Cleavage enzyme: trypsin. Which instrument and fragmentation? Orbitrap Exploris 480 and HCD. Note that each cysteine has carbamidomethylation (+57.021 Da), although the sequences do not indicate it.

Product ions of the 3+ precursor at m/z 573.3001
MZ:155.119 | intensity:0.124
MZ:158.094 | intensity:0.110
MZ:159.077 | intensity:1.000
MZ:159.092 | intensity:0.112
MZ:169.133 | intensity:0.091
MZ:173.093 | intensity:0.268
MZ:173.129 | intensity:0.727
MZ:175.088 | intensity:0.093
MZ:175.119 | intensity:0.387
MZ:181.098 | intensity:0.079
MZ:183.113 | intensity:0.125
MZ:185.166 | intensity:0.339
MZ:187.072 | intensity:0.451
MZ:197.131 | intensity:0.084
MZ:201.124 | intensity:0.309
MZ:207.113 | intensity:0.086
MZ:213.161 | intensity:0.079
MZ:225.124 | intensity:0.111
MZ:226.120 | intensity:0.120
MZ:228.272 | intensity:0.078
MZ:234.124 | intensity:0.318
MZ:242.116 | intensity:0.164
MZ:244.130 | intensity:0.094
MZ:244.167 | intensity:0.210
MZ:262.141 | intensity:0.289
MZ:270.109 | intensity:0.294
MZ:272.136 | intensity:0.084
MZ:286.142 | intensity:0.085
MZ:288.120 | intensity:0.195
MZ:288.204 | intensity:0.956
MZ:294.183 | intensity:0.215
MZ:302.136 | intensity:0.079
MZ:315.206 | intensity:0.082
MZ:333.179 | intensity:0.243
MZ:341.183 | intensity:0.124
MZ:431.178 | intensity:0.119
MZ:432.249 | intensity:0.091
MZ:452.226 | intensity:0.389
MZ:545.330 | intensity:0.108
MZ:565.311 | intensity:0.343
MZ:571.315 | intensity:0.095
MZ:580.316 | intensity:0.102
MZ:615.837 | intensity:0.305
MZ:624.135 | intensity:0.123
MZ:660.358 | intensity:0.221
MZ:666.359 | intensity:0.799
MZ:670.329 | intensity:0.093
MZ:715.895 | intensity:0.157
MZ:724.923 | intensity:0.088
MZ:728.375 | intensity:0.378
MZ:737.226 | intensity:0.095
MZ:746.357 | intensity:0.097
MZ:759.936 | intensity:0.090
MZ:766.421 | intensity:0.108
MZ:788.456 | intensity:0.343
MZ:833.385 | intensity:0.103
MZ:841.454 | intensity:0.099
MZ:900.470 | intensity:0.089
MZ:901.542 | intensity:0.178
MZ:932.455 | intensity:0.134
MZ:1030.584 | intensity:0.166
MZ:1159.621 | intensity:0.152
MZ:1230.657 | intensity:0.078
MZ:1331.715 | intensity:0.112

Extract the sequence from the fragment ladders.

Precursor (3+) at m/z 573.3001: neutral mass 1716.878 Da.

y ladder as read from the C-terminus, with water plus a proton (19.018) as the base:
y2 262.141: +243.123 = possibly D + K, or R + S (order not shown)
y3 333.179: +71.038 = A
y4 432.249: +99.070 = V
y5 545.330: +113.081 = L/I
y6 660.358: +115.028 = D
y7 788.456: +128.098 = K
y8 901.542: +113.086 = L/I
y9 1030.584: +129.042 = E
y10 1159.621: +129.037 = E
y11 1230.657: +71.036 = A
y12 1331.715: +101.058 = T
Last y ion to MH+: 386.17 = residues not identified by this step

b series, read from the N-terminus, beginning at a proton (1.007):
b(n) 187.072: +186.065 = possibly W, or A + D, or E + G (order not shown)
b(n) 288.120: +101.048 = T

b 288.120 plus y 1331.715 differs from the neutral mass plus two protons by 99.06 = V

Sequence with mass gaps: {186.065}TVTAEELKDLVA{243.123}. L stands for leucine or isoleucine, which have the same mass.

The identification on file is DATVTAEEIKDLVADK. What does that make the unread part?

Gap 186.065 -> DA (186.064)
Gap 243.123 -> DK (243.122)
Whole peptide: calculated 1716.878 Da, measured 1716.878.

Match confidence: 99%
Interpreted peaks: a2 (159.077), y12++ (666.359), internal TV-CO (173.129), b2 (187.072), y7 (788.456), internal LV-CO (185.166), internal TV (201.124), y11++ (615.837), b3-H2O (270.109), y2 (262.141), internal AT (173.093), y3 (333.179), y6 (660.358), b3 (288.120), y8 (901.542), y9 (1030.584), y13++ (715.895), y10 (1159.621), internal TV-H2O (183.113), internal TAEE (431.178), y12 (1331.715), y14++ (766.421), y5 (545.330), y10++ (580.316), y10-H2O++ (571.315), y2-H2O (244.130), y4 (432.249), internal VAD (286.142), internal LV (213.161), internal TAE (302.136), y11 (1230.657)